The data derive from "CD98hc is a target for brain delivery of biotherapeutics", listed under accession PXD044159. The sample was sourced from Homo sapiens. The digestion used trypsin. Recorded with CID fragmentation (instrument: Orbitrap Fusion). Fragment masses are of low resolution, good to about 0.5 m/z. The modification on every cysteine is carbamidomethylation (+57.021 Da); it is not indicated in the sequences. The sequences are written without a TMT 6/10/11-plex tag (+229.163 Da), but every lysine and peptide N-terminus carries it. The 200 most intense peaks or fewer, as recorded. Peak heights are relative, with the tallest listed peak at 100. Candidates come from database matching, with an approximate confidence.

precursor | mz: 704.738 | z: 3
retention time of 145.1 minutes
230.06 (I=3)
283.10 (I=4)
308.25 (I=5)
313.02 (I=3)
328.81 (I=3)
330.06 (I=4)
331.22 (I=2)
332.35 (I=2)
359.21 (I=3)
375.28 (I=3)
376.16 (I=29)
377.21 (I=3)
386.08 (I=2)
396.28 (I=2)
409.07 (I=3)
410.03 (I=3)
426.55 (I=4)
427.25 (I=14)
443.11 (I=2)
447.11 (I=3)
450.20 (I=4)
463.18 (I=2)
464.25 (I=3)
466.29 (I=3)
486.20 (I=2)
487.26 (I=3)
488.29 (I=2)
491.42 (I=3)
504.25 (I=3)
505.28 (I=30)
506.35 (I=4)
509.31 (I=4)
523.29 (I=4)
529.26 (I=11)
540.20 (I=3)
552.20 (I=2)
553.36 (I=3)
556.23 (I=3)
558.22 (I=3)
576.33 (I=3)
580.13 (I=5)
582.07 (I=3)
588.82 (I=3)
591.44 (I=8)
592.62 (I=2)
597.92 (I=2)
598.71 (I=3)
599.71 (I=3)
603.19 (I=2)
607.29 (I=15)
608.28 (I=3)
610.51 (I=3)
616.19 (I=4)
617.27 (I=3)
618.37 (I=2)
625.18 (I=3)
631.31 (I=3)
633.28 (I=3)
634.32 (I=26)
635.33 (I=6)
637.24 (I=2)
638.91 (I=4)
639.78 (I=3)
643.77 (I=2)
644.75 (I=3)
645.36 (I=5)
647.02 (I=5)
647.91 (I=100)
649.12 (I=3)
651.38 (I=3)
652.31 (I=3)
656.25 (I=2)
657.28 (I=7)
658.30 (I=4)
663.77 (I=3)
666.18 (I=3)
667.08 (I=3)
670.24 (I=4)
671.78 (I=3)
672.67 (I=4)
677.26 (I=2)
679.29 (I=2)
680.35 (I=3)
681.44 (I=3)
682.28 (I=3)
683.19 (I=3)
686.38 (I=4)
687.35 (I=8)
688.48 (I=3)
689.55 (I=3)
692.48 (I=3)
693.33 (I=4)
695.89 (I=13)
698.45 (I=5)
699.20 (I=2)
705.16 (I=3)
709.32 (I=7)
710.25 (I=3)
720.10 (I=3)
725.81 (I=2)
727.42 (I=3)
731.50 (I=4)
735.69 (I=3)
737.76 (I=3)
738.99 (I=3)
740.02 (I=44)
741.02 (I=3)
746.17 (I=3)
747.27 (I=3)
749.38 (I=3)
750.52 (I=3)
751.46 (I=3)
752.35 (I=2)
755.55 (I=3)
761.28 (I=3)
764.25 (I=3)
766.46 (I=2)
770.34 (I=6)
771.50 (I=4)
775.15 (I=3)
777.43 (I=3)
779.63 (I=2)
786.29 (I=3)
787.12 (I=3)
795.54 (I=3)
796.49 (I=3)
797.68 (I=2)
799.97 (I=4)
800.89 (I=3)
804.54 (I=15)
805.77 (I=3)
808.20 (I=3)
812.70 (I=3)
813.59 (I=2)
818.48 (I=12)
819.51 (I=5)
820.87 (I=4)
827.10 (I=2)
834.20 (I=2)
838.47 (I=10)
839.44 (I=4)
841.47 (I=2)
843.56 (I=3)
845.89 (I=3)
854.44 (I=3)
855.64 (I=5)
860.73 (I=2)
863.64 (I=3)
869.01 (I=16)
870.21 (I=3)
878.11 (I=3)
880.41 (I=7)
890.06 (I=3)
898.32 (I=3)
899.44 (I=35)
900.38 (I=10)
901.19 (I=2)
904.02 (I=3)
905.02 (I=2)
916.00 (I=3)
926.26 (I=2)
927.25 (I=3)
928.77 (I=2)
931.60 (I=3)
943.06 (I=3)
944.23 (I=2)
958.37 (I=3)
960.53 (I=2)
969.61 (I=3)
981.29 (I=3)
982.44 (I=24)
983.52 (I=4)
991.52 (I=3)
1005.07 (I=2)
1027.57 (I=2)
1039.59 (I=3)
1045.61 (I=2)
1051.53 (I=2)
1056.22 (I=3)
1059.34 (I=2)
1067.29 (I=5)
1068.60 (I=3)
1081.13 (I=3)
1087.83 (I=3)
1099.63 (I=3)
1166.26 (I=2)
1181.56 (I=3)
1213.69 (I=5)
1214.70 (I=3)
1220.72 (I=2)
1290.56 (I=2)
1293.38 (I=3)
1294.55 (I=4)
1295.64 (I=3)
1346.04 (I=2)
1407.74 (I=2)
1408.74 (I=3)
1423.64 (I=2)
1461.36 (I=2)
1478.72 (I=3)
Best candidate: AAGEVLEPANLLAEEK
Estimated probability: 99%
Competing matches: n/a
PTMs: only the fixed ones | Calculated mass: 2111.1880 Da | Explained intensity: 41% | Bonds covered: 11 of 15 | Observed mass: 2111.192 Da | Order not shown by the fragments: A1-E4, P8-A9
Assignments: 376.16 (y1); 505.28 (y2); 634.32 (y3); 818.48 (y5); 1045.61 (y7); 1213.69 (y9); 607.29 (y9 2+); 558.22 (b4); 657.28 (b5); 770.34 (b6); 899.44 (b7); 1181.56 (b10); 647.91 (b11 2+); 1407.74 (b12); 740.02 (b13 2+); 804.54 (b14 2+); 869.01 (b15 2+); 695.89 (b12-H2O 2+ or b12-NH3 2+); 377.21 (y1 iso1); 506.35 (y2 iso1); 635.33 (y3 iso1); 771.50 (b6 iso1); 819.51 (y5 iso1); 900.38 (b7 iso1); 1214.70 (y9 iso1)